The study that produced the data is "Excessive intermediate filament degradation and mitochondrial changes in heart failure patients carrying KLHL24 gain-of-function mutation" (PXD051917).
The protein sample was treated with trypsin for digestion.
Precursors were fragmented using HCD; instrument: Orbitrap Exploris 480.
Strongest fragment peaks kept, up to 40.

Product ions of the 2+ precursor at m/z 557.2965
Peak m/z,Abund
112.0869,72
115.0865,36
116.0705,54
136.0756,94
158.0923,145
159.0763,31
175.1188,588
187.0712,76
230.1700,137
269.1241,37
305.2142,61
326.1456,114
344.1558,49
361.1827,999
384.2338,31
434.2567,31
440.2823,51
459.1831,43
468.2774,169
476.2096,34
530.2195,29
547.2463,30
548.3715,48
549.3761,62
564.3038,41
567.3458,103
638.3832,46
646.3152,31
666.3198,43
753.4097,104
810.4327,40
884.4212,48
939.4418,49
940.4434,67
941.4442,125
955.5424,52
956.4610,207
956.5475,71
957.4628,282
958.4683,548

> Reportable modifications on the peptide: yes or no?
Yes. Reportable: a TMTpro tag on the N-terminus.

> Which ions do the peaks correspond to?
[(175.12, "y1 +R"), (361.18, "y3 +GE"), (476.21, "y4 +D"), (547.25, "y5 +A"), (646.32, "y6 +V"), (468.28, "b1 +(tmtpro)-Y"), (567.35, "b2 +V"), (638.38, "b3 +A"), (753.41, "b4 +D"), (810.43, "b5 +G"), (158.09, "y1-17"), (344.16, "y3-17"), (459.18, "y4-17"), (530.22, "y5-17"), (440.28, "a1"), (159.08, "internal AD-28"), (187.07, "internal AD"), (112.09, "immonium R-17"), (136.08, "immonium Y"), (305.21, "tag ion")]

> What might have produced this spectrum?
(tmtpro)-YVADGER, probability 99%

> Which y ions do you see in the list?
y1, y3, y4, y5 and y6.